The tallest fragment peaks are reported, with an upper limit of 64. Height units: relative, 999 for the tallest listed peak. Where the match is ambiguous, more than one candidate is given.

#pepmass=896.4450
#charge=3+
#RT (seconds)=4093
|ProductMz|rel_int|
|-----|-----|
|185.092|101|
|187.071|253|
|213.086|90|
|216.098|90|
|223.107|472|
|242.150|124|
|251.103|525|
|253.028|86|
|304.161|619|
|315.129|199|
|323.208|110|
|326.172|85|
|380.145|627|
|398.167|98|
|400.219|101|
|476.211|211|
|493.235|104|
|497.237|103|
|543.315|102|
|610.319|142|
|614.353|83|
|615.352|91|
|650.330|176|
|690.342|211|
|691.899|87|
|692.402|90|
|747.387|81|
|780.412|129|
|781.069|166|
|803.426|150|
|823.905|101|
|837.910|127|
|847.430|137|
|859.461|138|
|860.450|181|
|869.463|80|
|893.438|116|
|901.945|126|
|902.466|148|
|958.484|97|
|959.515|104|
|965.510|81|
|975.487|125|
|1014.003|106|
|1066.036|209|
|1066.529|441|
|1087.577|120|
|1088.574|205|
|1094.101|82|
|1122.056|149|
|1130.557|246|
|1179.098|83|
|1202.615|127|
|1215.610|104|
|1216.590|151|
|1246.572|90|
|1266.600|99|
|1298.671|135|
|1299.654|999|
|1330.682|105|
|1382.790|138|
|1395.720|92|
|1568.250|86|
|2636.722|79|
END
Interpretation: DAAGLESQLQDTQELLQE(cam)ETRQK
Reliability: less likely, 35%
Not ruled out: DAAGLESQLQDTQELLQEE(cam)TRQK, less likely, 35%
Same sequence; the site is what is uncertain.
Neutral mass: 2686.313 Da
Marked peaks, taking the likeliest candidate: y6 at 847.430, y7 +Q at 975.487, y8 +L at 1088.574, y10 +EL at 1330.682, y12++ +TQ at 780.412, y13++ +D at 837.910, y14++ +Q at 901.945, y15++ +L at 958.484, y17++ +SQ at 1066.036, y18++ +E at 1130.557, y20++ +GL at 1215.610, b2 +DA at 187.071, b4 +AG at 315.129, y14-NH3++ at 893.438, y16-NH3++ at 1014.003, y18-NH3++ at 1122.056, int. AGL at 242.150, y17++ 13C at 1066.529

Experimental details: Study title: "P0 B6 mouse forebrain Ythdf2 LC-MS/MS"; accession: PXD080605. Organism: Mus musculus. Experimental condition: strain: C57BL/6; material: forebrain; time: postnatal day 0; genotype: Mettl14 conditional knockout (Nestin-Cre); treatment: Ythdf2 antibody pull-down; extract: co-immunoprecipitation, in-gel digest. Protein cleavage by trypsin. Acquisition details: instrument Q Exactive Plus, fragmentation HCD.